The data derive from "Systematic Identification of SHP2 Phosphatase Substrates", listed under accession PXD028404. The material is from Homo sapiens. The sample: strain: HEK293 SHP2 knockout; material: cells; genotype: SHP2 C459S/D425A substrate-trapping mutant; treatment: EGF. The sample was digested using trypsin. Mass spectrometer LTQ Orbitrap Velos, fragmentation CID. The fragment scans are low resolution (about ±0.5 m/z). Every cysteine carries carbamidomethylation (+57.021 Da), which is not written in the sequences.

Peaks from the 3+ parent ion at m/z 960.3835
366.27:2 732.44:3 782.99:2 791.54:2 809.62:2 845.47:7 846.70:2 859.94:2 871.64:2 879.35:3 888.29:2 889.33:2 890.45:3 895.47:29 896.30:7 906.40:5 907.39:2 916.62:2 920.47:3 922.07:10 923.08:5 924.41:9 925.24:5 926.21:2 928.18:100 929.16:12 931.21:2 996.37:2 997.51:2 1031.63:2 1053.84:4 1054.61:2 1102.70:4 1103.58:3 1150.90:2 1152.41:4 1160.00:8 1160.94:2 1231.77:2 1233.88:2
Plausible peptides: {"RSAS(+79.97)PDDDLGSS(+79.97)NWEAADLGNEERK": 0.45, "RSAS(+79.97)PDDDLGS(+79.97)SNWEAADLGNEERK": 0.40, "RS(+79.97)ASPDDDLGSS(+79.97)NWEAADLGNEERK": 0.05, "RS(+79.97)ASPDDDLGS(+79.97)SNWEAADLGNEERK": 0.05}
The fragments leave the site open.
From protein: Small acidic protein (SMAP, O00193) | Protein's organism: Homo sapiens | Measured neutral mass: 2878.129 Da
Marked peaks, assuming the first: y6 732.44, b7 809.62, y7 845.47, b15 2+ 889.33, b8-H2O 906.40, b8-H2O 13C 907.39, y16 2+ 922.07, b8 924.41, b8 13C 925.24, p-H3PO4 3+ 928.18, y9 1031.63, b20-H3PO4 2+ 1053.84, y10 1102.70, y10 13C 1103.58, b21 2+ 1160.00, y11 1231.77